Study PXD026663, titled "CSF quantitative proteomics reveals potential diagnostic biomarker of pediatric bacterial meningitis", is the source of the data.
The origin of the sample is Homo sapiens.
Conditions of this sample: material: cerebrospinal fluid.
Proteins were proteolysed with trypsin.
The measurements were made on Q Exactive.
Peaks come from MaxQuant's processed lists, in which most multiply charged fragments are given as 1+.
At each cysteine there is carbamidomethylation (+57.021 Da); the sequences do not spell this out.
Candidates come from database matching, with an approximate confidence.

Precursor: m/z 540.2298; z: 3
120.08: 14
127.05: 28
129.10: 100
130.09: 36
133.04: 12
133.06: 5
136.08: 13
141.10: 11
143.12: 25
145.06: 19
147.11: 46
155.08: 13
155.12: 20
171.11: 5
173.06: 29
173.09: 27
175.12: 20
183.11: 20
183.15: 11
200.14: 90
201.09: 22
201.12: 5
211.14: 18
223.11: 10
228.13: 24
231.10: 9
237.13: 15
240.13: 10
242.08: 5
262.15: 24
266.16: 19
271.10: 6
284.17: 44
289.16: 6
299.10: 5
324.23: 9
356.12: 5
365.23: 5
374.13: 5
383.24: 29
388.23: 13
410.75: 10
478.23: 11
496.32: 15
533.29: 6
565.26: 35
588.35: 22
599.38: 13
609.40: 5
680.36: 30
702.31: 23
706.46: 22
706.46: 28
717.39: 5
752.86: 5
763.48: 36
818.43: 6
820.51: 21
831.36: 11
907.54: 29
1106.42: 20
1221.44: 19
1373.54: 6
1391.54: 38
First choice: NLGLDCDEHSSESR
Confidence in the match: confident, 99%
Other candidates: none close
Mods: only the fixed ones
Formula: C62H99N21O28S
Calculated mass: 1617.6689 Da
Bond coverage: 9 of 13
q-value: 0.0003
Protein's organism: Homo sapiens
Residues whose order the peaks leave open: N1-L2, G3-L4, C6-D7, S11-E12
Peaks accounted for:
120.08: 14 <none>
127.05: 28 <none>
129.10: 100 <none>
130.09: 36 <none>
133.04: 12 <imm. C(cam)>
133.06: 5 <none>
136.08: 13 <none>
141.10: 11 <none>
143.12: 25 <none>
145.06: 19 <none>
147.11: 46 <none>
155.08: 13 <none>
155.12: 20 <none>
171.11: 5 <none>
173.06: 29 <none>
173.09: 27 <none>
175.12: 20 <y1>
183.11: 20 <none>
183.15: 11 <none>
200.14: 90 <a2>
201.09: 22 <none>
201.12: 5 <none>
211.14: 18 <none>
223.11: 10 <none>
228.13: 24 <b2>
231.10: 9 <none>
237.13: 15 <none>
240.13: 10 <none>
242.08: 5 <none>
262.15: 24 <y2>
266.16: 19 <none>
271.10: 6 <none>
284.17: 44 <none>
289.16: 6 <none>
299.10: 5 <none>
324.23: 9 <none>
356.12: 5 <none>
365.23: 5 <none>
374.13: 5 <none>
383.24: 29 <none>
388.23: 13 <none>
410.75: 10 <none>
478.23: 11 <y4>
496.32: 15 <none>
533.29: 6 <none>
565.26: 35 <y5>
588.35: 22 <none>
599.38: 13 <none>
609.40: 5 <none>
680.36: 30 <none>
702.31: 23 <y6>
706.46: 22 <none>
706.46: 28 <none>
717.39: 5 <none>
752.86: 5 <none>
763.48: 36 <none>
818.43: 6 <none>
820.51: 21 <none>
831.36: 11 <y7>
907.54: 29 <none>
1106.42: 20 <y9>
1221.44: 19 <y10>
1373.54: 6 <y12-H2O>
1391.54: 38 <y12>